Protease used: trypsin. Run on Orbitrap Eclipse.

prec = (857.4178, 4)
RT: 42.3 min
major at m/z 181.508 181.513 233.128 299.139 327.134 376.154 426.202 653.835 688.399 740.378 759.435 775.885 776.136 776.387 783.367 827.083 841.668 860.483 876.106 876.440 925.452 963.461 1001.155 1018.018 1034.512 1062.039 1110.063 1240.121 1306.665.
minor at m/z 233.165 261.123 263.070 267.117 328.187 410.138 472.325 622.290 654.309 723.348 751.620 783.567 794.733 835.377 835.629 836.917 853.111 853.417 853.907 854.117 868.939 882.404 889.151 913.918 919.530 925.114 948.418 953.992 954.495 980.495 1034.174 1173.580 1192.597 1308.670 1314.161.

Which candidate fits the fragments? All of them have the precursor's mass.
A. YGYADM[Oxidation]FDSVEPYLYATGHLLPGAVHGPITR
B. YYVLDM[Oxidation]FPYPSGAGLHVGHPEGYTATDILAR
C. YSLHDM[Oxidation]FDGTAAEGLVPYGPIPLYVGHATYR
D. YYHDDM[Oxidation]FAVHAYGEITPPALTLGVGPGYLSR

B
Matches (b and y ions) = 0 for A, 23 for B, 0 for C and 2 for D.

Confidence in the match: 0.99
Fragment assignments:
233.128 internal-PY-CO
261.123 internal-PY
263.070 internal-DM[Oxidation]
299.139 a2
327.134 b2
328.187 internal-VLD
376.154 internal-LDM[Oxidation]
410.138 internal-DM[Oxidation]F
426.202 b3
472.325 y4
653.835 y12++
654.309 b5
688.399 y6
740.378 y22+++
759.435 y7
775.885 y29++++
776.136 y29++++ M+1
776.387 y29++++ M+2
794.733 y23+++
827.083 y24+++
860.483 y8
868.939 y16++
876.106 y25+++
876.440 y25+++ M+1
925.114 y26+++
925.452 y26+++ M+1
948.418 b7
953.992 y18++
954.495 y18++ M+1
963.461 y27+++
1001.155 y28+++
1018.018 y20++
1034.174 y29+++
1110.063 y22++
1240.121 y24++
1306.665 y12